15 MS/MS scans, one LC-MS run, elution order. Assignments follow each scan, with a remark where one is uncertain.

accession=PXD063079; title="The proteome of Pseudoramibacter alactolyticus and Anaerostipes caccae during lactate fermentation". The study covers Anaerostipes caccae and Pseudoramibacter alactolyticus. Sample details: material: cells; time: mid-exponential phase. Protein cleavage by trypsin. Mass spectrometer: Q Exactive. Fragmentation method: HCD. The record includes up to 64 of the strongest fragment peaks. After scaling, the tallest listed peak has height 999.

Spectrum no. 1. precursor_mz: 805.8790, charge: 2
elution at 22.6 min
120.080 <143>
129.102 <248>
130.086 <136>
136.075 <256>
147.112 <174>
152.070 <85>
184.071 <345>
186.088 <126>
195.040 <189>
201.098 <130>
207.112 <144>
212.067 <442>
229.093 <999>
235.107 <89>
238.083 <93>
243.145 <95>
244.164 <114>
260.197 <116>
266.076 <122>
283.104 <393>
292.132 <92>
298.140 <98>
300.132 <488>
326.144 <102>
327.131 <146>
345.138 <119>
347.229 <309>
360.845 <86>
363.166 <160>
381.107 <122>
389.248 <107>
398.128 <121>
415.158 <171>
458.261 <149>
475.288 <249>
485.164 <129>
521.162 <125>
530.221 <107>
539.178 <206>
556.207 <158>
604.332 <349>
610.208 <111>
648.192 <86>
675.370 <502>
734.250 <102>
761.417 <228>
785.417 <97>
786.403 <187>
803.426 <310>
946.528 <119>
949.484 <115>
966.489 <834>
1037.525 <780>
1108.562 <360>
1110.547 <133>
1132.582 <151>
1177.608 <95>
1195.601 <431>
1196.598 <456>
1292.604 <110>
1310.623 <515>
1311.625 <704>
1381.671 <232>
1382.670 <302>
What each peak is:
| m/z | ion |
|---|---|
| 147.112 | y1 +K |
| 260.197 | y2 +L |
| 347.229 | y3 +S |
| 475.288 | y4 +Q |
| 604.332 | y5 +E |
| 675.370 | y6 +A |
| 803.426 | y7 +Q |
| 966.489 | y8 +Y |
| 1037.525 | y9 +A |
| 1108.562 | y10 +A |
| 1195.601 | y11 +S |
| 1310.623 | y12 +D |
| 1381.671 | y13 +A |
| 229.093 | b2 +NN |
| 300.132 | b3 +A |
| 415.158 | b4 +D |
| 129.102 | y1-H2O |
| 130.086 | y1-NH3 |
| 458.261 | y4-NH3 |
| 785.417 | y7-H2O |
| 786.403 | y7-NH3 |
| 1292.604 | y12-H2O |
| 212.067 | b2-NH3 |
| 283.104 | b3-NH3 |
| 398.128 | b4-NH3 |
| 485.164 | b5-NH3 |
| 201.098 | a2 |
| 186.088 | internal NA |
| 207.112 | internal AY-CO |
| 235.107 | internal AY |
| 327.131 | internal EQS-H2O |
| 345.138 | internal EQS |
| 363.166 | internal AYQ |
| 136.075 | imm. Y |
| 1196.598 | y11 isotope |
| 1311.625 | y12 isotope |
| 1382.670 | y13 isotope |
Call: NNADSAAYQAEQSLK isolated at M+1
Estimated probability: 99%

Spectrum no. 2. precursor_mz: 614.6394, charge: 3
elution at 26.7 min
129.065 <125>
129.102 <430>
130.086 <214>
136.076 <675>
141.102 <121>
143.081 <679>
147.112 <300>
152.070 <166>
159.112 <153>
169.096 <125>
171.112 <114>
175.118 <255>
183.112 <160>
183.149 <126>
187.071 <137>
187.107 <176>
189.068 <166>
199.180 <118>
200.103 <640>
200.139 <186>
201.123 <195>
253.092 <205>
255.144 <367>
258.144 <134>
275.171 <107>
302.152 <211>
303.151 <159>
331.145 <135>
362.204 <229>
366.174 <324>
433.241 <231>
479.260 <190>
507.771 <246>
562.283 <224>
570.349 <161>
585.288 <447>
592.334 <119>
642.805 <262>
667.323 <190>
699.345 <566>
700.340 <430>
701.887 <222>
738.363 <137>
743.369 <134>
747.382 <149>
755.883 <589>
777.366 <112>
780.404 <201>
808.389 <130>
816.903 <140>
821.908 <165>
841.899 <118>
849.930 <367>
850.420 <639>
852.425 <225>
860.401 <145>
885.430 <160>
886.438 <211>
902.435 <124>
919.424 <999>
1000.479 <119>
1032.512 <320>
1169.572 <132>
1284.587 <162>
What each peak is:
| m/z | ion |
|---|---|
| 147.112 | y1 +K |
| 275.171 | y2 +Q |
| 362.204 | y3 +S |
| 433.241 | y4 +A |
| 562.283 | y5 +E |
| 699.345 | y6 +H |
| 919.424 | y8 +GY |
| 1032.512 | y9 +I |
| 1169.572 | y10 +H |
| 585.288 | y10++ |
| 1284.587 | y11 +D |
| 642.805 | y11++ |
| 755.883 | y13++ +LL |
| 849.930 | y15++ +GM |
| 885.430 | y16++ +A |
| 143.081 | b2 +AA |
| 200.103 | b3 +G |
| 331.145 | b4 +M |
| 129.102 | y1-H2O |
| 130.086 | y1-NH3 |
| 258.144 | y2-NH3 |
| 747.382 | y13-NH3++ |
| 303.151 | a4 |
| 129.065 | internal AG |
| 171.112 | internal IG |
| 189.068 | internal GM |
| 253.092 | internal DH |
| 302.152 | internal GML |
| 366.174 | internal LDH |
| 479.260 | internal LLDH |
| 136.076 | imm. Y |
Call: AAGMLLDHIGYHEASQK isolated at M+1
Estimated probability: 99%

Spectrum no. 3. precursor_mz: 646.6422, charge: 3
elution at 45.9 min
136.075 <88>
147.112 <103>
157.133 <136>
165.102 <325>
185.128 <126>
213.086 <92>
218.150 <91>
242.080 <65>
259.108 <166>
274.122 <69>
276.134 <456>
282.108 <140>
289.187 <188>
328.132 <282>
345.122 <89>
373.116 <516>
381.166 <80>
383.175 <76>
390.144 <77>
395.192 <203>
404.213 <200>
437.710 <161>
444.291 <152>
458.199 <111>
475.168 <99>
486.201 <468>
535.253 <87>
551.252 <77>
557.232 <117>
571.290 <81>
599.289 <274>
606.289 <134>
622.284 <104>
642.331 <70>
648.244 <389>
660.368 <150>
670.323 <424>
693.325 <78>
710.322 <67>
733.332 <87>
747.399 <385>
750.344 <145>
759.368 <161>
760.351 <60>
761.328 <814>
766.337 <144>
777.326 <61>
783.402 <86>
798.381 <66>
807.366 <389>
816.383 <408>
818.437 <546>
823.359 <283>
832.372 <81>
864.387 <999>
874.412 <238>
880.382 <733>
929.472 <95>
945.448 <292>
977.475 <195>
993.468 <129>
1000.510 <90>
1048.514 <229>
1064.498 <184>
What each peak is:
| m/z | ion |
|---|---|
| 274.122 | y4++ |
| 823.359 | y6 +FE |
| 880.382 | y7 +G |
| 993.468 | y8 +L |
| 1064.498 | y9 +A |
| 761.328 | b7 |
| 874.412 | b8 +L |
| 945.448 | b9 +A |
Call: MDTVEANLALGFEEDQR
Estimated probability: 50%

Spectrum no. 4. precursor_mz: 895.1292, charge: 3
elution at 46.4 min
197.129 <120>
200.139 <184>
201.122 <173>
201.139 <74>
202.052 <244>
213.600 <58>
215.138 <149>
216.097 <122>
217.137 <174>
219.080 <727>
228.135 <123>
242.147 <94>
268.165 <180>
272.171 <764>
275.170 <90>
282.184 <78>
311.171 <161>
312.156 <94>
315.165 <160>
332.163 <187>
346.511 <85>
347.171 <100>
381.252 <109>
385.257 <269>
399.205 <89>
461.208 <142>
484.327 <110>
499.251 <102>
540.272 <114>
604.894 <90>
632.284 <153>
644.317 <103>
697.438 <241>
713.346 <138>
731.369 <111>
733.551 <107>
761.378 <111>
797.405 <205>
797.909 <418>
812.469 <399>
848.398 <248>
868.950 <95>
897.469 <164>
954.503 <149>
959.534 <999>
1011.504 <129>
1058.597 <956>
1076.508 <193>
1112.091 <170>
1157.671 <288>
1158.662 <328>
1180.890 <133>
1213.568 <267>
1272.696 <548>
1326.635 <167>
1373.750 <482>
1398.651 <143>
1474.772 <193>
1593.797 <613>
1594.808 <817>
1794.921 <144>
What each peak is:
| m/z | ion |
|---|---|
| 275.170 | y3 +GAK |
| 848.398 | y8 |
| 1076.508 | y10 +LD |
| 1213.568 | y11 +H |
| 1326.635 | y12 +L |
| 1593.797 | y15 +PVA |
| 797.405 | y15++ |
| 897.469 | y17++ +TV |
| 219.080 | b2 +AM(ox) |
| 332.163 | b3 +I |
| 461.208 | b4 +E |
| 200.139 | y2-H2O |
| 201.122 | y2-NH3 |
| 268.165 | b3-CH4SO |
| 315.165 | internal SLN |
| 381.252 | internal PVAL |
| 797.909 | y15++ isotope |
| 1594.808 | y15 isotope |
Call: AM(ox)IESLNITVPVALHLDHGSYEGAK isolated at M+2
Estimated probability: 85%

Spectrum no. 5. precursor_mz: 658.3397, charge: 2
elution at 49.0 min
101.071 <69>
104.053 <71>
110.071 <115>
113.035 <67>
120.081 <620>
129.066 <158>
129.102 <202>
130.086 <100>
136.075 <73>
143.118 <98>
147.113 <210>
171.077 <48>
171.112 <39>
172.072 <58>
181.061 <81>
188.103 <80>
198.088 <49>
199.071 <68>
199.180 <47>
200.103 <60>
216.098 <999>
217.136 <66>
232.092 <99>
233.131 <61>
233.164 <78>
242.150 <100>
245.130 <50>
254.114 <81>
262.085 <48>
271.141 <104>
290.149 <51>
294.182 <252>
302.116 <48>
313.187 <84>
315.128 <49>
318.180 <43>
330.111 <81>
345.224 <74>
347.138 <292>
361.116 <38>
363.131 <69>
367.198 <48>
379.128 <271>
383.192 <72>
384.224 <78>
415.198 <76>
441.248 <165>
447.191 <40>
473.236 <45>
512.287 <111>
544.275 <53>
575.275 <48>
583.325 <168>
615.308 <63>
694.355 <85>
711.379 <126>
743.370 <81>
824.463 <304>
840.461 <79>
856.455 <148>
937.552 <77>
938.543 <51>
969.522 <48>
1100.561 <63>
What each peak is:
| m/z | ion |
|---|---|
| 147.113 | y1 +K |
| 294.182 | y2 +F |
| 441.248 | y3 +F |
| 512.287 | y4 +A |
| 583.325 | y5 +A |
| 711.379 | y6 +Q |
| 824.463 | y7 +L |
| 937.552 | y8 +I |
| 216.098 | b2 +TN |
| 379.128 | b3 +M(diox) |
| 129.102 | y1-H2O |
| 130.086 | y1-NH3 |
| 694.355 | y6-NH3 |
| 198.088 | b2-H2O |
| 199.071 | b2-NH3 |
| 361.116 | b3-H2O |
| 188.103 | a2 |
| 200.103 | internal QA |
| 242.150 | internal LQ |
| 271.141 | internal QAA |
| 290.149 | internal AAF |
| 313.187 | internal LQA |
| 384.224 | internal LQAA |
| 101.071 | imm. Q |
| 104.053 | imm. M |
| 120.081 | imm. F |
Call: TNM(diox)ILQAAFFK
Estimated probability: 90%

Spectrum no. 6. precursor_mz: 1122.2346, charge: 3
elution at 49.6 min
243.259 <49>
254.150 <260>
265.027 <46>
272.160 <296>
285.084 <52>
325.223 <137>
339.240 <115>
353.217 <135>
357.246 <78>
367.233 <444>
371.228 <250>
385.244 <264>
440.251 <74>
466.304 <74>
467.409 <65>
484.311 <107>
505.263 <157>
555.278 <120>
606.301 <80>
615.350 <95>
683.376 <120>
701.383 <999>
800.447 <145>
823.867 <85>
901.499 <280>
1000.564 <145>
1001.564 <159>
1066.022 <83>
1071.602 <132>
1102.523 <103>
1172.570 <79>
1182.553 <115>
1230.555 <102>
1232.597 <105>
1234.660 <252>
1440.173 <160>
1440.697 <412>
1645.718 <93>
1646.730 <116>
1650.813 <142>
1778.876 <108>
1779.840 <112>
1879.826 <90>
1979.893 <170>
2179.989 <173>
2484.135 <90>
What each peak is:
| m/z | ion |
|---|---|
| 505.263 | y4 |
| 701.383 | y6 +PV |
| 800.447 | y7 +V |
| 901.499 | y8 +T |
| 1000.564 | y9 +V |
| 1071.602 | y10 +A |
| 1234.660 | y11 +Y |
| 1650.813 | y14 +N(deam)WD |
| 1779.840 | y15 +E |
| 272.160 | b3 +ALS |
| 385.244 | b4 +L |
| 484.311 | b5 +V |
| 1182.553 | b20++ |
| 683.376 | y6-H2O |
| 254.150 | b3-H2O |
| 367.233 | b4-H2O |
| 466.304 | b5-H2O |
| 357.246 | a4 |
| 325.223 | internal PVK |
| 371.228 | internal AVTV |
| 440.251 | internal PVKD |
| 555.278 | internal PVKDD |
| 1001.564 | y9 isotope |
Call: ALSLVPIHEEMHQVEN(deam)WDYAVTVPVKDDK isolated at M+1
Estimated probability: 65%
Other contenders: ALSLVPIHEEMHQVENWDYAVTVPVKDDK isolated at M+2, probability 20%
The extra dalton could be deamidation or an isotope peak.

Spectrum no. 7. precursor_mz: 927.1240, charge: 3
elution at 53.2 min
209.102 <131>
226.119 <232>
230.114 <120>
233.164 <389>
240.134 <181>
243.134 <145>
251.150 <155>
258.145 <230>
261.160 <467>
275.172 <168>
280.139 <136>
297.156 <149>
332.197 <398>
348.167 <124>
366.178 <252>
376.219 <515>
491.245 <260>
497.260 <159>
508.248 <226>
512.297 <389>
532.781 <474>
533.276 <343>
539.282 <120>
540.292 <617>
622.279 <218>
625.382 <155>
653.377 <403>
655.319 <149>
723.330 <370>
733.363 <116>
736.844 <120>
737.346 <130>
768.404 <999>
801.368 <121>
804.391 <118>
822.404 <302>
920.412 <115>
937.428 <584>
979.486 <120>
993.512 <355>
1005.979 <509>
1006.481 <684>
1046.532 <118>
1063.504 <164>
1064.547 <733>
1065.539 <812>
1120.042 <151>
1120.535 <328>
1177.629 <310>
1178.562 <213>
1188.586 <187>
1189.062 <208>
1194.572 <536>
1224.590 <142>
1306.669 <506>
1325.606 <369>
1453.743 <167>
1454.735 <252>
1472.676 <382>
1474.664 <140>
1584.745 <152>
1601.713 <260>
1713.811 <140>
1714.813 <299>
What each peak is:
| m/z | ion |
|---|---|
| 275.172 | y2 +QK |
| 376.219 | y3 +T |
| 491.245 | y4 +D |
| 622.279 | y5 +M |
| 723.330 | y6 +T |
| 822.404 | y7 +V |
| 937.428 | y8 +D |
| 1065.539 | y9 +K |
| 533.276 | y9++ |
| 1194.572 | y10 +E |
| 1325.606 | y11 +M |
| 1472.676 | y12 +F |
| 736.844 | y12++ |
| 1601.713 | y13 +E |
| 801.368 | y13++ |
| 1714.813 | y14 +L |
| 1005.979 | y17++ +PQA |
| 1063.504 | y18++ +D |
| 1120.042 | y19++ +L |
| 1188.586 | y20++ +H |
| 261.160 | b2 +LF |
| 332.197 | b3 +A |
| 540.292 | b5 +AH |
| 653.377 | b6 +L |
| 768.404 | b7 +D |
| 993.512 | b9 +PQ |
| 497.260 | b9++ |
| 1064.547 | b10 +A |
| 532.781 | b10++ |
| 1177.629 | b11 +L |
| 1306.669 | b12 +E |
| 1453.743 | b13 +F |
| 1713.811 | b15 +ME |
| 258.145 | y2-NH3 |
| 804.391 | y7-H2O |
| 920.412 | y8-NH3 |
| 1046.532 | b10-H2O |
| 233.164 | a2 |
| 512.297 | a5 |
| 625.382 | a6 |
| 209.102 | internal AH |
| 226.119 | internal PQ |
| 230.114 | internal TQ |
| 243.134 | internal LE |
| 251.150 | internal HL |
| 280.139 | internal AAH |
| 297.156 | internal PQA |
| 366.178 | internal HLD |
| 539.282 | internal PQALE |
| 737.346 | y12++ isotope |
| 1006.481 | y17++ isotope |
| 1120.535 | y19++ isotope |
| 1454.735 | b13 isotope |
Call: LFAAHLDPQALEFMEKDVTMDTQK isolated at M+1
Estimated probability: 99%

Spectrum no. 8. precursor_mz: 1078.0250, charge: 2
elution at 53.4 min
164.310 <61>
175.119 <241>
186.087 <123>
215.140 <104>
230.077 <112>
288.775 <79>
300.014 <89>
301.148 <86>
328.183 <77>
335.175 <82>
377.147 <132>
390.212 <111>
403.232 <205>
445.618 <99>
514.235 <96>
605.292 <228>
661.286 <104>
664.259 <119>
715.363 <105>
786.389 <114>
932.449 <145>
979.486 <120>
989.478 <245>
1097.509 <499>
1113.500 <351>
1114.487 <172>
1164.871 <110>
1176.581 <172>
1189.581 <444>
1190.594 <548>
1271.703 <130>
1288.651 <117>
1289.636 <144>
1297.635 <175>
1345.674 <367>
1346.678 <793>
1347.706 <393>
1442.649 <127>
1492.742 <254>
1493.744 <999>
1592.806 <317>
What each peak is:
| m/z | ion |
|---|---|
| 175.119 | y1 +R |
| 403.232 | y3 +VE |
| 605.292 | y5 +SD |
| 932.449 | y8 +PMV |
| 989.478 | y9 +G |
| 1189.581 | y11 +LS |
| 1288.651 | y12 +V |
| 1345.674 | y13 +G |
| 1492.742 | y14 +F |
| 377.147 | b3 +FND |
| 661.286 | b6 +GQV |
| 1190.594 | y11 isotope |
| 1346.678 | y13 isotope |
| 1493.744 | y14 isotope |
Call: FNDGQVFGVLSGPMVSDVER isolated at M+2
Estimated probability: 99%

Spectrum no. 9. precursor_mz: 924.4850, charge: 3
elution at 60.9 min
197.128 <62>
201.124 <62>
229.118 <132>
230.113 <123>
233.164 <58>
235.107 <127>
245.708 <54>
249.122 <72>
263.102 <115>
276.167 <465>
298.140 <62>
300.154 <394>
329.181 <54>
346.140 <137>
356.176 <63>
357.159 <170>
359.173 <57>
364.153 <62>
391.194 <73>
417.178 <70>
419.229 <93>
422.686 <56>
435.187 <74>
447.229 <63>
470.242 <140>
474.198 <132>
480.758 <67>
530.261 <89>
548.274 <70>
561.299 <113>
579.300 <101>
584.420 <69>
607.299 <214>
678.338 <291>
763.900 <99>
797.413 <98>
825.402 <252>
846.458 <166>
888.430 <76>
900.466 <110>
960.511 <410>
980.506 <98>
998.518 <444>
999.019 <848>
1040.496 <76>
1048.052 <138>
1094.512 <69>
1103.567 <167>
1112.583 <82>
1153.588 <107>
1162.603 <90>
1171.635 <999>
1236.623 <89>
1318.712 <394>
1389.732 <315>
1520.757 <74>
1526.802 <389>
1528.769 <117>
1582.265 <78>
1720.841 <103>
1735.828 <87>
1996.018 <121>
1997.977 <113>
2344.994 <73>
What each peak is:
| m/z | ion |
|---|---|
| 276.167 | y2 +TR |
| 391.194 | y3 +D |
| 561.299 | y5 +GL |
| 846.458 | y8 +ATI |
| 1171.635 | y11 +PEV |
| 1318.712 | y12 +F |
| 1389.732 | y13 +A |
| 1526.802 | y14 +H |
| 763.900 | y14++ |
| 900.466 | y16++ +C(cam)I |
| 1048.052 | y19++ +VPV |
| 1162.603 | y21++ +TQ |
| 300.154 | b3 +AID |
| 447.229 | b4 +F |
| 548.274 | b5 +T |
| 1996.018 | b18 |
| 998.518 | b18++ |
| 329.181 | y6-NH3++ |
| 1103.567 | y20-NH3++ |
| 1153.588 | y21-H2O++ |
| 530.261 | b5-H2O |
| 1040.496 | b19-NH3++ |
| 419.229 | a4 |
| 197.128 | internal VP |
| 201.124 | internal ID-CO |
| 229.118 | internal ID |
| 230.113 | internal TQ |
| 235.107 | internal DF-CO |
| 249.122 | internal FT |
| 263.102 | internal DF |
| 346.140 | internal DFT-H2O |
| 357.159 | internal PVC(cam) |
| 364.153 | internal DFT |
| 470.242 | internal PVC(cam)I |
| 607.299 | internal PVC(cam)IH |
| 678.338 | internal PVC(cam)IHA |
| 999.019 | b18++ isotope |
Call: AIDFTQVPVC(cam)IHAFPEVATIGLDTR isolated at M+1
Estimated probability: 98%

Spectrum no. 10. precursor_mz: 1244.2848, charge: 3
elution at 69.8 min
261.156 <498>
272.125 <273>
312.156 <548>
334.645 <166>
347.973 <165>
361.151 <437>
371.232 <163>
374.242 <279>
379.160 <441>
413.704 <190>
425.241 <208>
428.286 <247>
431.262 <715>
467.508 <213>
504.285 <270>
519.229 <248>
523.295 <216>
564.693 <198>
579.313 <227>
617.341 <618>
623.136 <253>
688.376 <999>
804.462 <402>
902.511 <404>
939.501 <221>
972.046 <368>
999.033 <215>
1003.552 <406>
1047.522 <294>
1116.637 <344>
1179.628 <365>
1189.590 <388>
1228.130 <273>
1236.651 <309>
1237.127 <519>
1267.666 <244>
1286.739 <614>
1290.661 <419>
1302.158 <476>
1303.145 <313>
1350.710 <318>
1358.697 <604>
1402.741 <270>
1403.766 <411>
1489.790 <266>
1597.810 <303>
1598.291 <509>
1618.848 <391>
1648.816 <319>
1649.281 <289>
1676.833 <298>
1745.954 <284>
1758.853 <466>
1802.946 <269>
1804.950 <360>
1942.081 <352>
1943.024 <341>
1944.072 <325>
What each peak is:
| m/z | ion |
|---|---|
| 261.156 | y3 +GGK |
| 374.242 | y4 +L |
| 431.262 | y5 +G |
| 617.341 | y6 +W |
| 688.376 | y7 +A |
| 902.511 | y9 +TI |
| 1003.552 | y10 +T |
| 1116.637 | y11 +L |
| 1286.739 | y13 +GL |
| 1745.954 | y17 |
| 1942.081 | y19 +PV |
| 1179.628 | y23++ |
| 1236.651 | y24++ +N |
| 1302.158 | y25++ +M |
| 1358.697 | y26++ +L |
| 379.160 | b3 +NTY |
| 1228.130 | y24-NH3++ |
| 361.151 | b3-H2O |
| 519.229 | b5-H2O |
Call: NTYGTGC(cam)FLLMNTGEEPVKSEN(deam)GLLTTIAWGLGGK isolated at M+1
Estimated probability: 90%

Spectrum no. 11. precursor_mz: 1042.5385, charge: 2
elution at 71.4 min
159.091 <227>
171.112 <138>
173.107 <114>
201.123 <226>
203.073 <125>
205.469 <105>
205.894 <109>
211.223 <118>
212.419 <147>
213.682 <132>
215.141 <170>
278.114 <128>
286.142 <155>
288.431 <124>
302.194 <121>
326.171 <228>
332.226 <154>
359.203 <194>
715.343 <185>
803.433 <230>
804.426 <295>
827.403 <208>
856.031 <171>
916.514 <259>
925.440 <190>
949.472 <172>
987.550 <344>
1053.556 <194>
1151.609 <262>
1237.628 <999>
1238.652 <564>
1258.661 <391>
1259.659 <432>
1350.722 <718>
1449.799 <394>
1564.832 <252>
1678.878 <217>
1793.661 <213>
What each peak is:
| m/z | ion |
|---|---|
| 803.433 | y7 |
| 916.514 | y8 +I |
| 987.550 | y9 +A |
| 1237.628 | y11 +SY |
| 1350.722 | y12 +I |
| 1449.799 | y13 +V |
| 1564.832 | y14 +D |
| 278.114 | b3 +YGG |
| 715.343 | b8-H2O |
| 286.142 | internal GLD |
Call: YGGAGLDVISYAIAVEELSR isolated at M+1
Estimated probability: 90%

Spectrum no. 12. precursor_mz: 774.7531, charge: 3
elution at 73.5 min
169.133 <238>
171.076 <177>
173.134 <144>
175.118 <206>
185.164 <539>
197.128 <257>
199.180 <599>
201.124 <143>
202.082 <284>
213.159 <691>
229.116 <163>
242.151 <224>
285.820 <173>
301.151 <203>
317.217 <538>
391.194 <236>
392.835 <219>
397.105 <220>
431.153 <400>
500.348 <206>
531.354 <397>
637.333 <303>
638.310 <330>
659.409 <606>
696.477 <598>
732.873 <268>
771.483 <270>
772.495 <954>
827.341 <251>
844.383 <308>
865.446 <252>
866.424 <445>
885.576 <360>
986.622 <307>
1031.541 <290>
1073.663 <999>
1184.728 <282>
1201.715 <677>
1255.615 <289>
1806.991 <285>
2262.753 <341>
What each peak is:
| m/z | ion |
|---|---|
| 317.217 | y3 +GLK |
| 531.354 | y5 +TL |
| 659.409 | y6 +Q |
| 772.495 | y7 +L |
| 885.576 | y8 +L |
| 986.622 | y9 +T |
| 1073.663 | y10 +S |
| 1201.715 | y11 +Q |
| 202.082 | b2 +SN |
| 431.153 | b4 +ND |
| 844.383 | b8 |
| 827.341 | b8-NH3 |
| 201.124 | internal LS |
| 229.116 | internal DL |
| 242.151 | internal LQ |
| 301.151 | internal SVN |
Call: SNNDLSVNYLQSTLLQTLGLK isolated at M+1
Estimated probability: 99%

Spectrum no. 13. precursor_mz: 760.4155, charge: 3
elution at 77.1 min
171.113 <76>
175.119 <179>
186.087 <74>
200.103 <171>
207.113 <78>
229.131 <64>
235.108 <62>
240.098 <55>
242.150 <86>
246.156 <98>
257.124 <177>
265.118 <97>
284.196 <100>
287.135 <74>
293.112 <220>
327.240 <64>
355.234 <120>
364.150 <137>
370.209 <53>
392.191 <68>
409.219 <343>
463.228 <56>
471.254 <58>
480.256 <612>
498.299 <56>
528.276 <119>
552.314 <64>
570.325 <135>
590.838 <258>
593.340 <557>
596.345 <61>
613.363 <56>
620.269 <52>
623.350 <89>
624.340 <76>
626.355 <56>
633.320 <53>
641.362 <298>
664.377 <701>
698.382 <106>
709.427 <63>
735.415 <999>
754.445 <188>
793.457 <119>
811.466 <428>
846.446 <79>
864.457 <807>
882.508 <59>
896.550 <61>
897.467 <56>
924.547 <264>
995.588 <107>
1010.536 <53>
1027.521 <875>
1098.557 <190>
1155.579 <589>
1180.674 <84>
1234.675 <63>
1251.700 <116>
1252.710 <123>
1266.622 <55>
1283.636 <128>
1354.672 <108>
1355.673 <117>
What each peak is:
| m/z | ion |
|---|---|
| 175.119 | y1 +R |
| 246.156 | y2 +A |
| 409.219 | y3 +Y |
| 480.256 | y4 +A |
| 593.340 | y5 +L |
| 664.377 | y6 +A |
| 735.415 | y7 +A |
| 864.457 | y8 +E |
| 1027.521 | y9 +Y |
| 1098.557 | y10 +A |
| 1155.579 | y11 +G |
| 1283.636 | y12 +Q |
| 1354.672 | y13 +A |
| 171.113 | b2 +IG |
| 284.196 | b3 +I |
| 355.234 | b4 +A |
| 570.325 | b6 +SQ |
| 641.362 | b7 +A |
| 754.445 | b8 +L |
| 811.466 | b9 +G |
| 924.547 | b10 +I |
| 995.588 | b11 +A |
| 1180.674 | b13 +QG |
| 1251.700 | b14 +A |
| 229.131 | y2-NH3 |
| 392.191 | y3-NH3 |
| 463.228 | y4-NH3 |
| 846.446 | y8-H2O |
| 1266.622 | y12-NH3 |
| 633.320 | y12-H2O++ |
| 552.314 | b6-H2O |
| 623.350 | b7-H2O |
| 624.340 | b7-NH3 |
| 793.457 | b9-H2O |
| 1234.675 | b14-NH3 |
| 327.240 | a4 |
| 613.363 | a7 |
| 896.550 | a10 |
| 186.087 | internal QG |
| 200.103 | internal QA |
| 207.113 | internal AY-CO |
| 235.108 | internal AY |
| 242.150 | internal GIA |
| 257.124 | internal AQG |
| 265.118 | internal YE-CO |
| 287.135 | internal ASQ |
| 293.112 | internal YE |
| 364.150 | internal AYE |
| 370.209 | internal QALG |
| 1252.710 | b14 isotope |
| 1355.673 | y13 isotope |
Call: IGIASQALGIAQGAYEAALAYAR isolated at M+1
Estimated probability: 99%

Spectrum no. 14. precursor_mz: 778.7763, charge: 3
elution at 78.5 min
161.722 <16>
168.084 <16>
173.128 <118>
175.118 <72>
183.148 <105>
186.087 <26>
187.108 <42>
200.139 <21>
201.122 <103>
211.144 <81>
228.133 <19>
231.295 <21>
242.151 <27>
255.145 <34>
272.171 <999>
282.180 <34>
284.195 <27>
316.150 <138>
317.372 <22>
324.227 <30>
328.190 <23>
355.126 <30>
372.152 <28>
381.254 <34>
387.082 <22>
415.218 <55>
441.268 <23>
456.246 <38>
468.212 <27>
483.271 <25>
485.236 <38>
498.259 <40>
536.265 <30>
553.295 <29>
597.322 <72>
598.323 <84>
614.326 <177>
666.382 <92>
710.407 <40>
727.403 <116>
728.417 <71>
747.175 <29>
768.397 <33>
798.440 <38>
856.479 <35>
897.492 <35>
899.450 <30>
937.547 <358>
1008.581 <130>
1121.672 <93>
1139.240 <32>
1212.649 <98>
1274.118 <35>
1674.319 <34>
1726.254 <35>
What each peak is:
| m/z | ion |
|---|---|
| 175.118 | y1 +R |
| 272.171 | y2 +P |
| 614.326 | y6 |
| 727.403 | y7 +L |
| 937.547 | y9 +PI |
| 1008.581 | y10 +A |
| 1121.672 | y11 +L |
| 201.122 | b2 +SL |
| 316.150 | b3 +D |
| 415.218 | b4 +V |
| 728.417 | b7 +SIL |
| 856.479 | b8 +Q |
| 1212.649 | b11 +ENL |
| 255.145 | y2-NH3 |
| 666.382 | y13-NH3++ |
| 597.322 | b6-H2O |
| 710.407 | b7-H2O |
| 173.128 | a2 |
| 183.148 | internal PI-CO |
| 187.108 | internal VS |
| 200.139 | internal NL-CO |
| 211.144 | internal PI |
| 228.133 | internal NL |
| 242.151 | internal LQ |
| 282.180 | internal LAP |
| 284.195 | internal ILG |
| 324.227 | internal PIL |
| 372.152 | internal QEN |
| 485.236 | internal LQEN |
| 598.323 | b6-H2O isotope |
Call: SLDVSILQENLLAPILGIGDPR isolated at M+1
Estimated probability: 99%

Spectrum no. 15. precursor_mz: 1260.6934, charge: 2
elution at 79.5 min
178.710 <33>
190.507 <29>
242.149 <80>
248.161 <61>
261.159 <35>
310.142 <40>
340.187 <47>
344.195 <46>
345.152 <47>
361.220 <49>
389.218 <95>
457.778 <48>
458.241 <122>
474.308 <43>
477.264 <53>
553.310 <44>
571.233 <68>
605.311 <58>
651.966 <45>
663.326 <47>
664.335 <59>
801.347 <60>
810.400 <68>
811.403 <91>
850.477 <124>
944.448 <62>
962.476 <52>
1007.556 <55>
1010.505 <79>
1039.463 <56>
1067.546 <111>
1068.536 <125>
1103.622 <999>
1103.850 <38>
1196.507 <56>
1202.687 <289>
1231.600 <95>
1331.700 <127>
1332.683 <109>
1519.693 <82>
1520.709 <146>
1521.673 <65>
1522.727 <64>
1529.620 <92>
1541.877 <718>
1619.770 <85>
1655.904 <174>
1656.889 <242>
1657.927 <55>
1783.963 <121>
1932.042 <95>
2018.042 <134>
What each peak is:
| m/z | ion |
|---|---|
| 850.477 | y7 |
| 1103.622 | y10 +PGV |
| 1202.687 | y11 +V |
| 1541.877 | y14 +PLE |
| 1655.904 | y15 +N |
| 1783.963 | y16 +Q |
| 242.149 | b3 +AGL |
| 389.218 | b4 +F |
| 361.220 | a4 |
| 261.159 | internal LF |
| 340.187 | internal PLE |
Call: AGLFLSFQNPLEVPGVTLSNFIR isolated at M+1
Estimated probability: 90%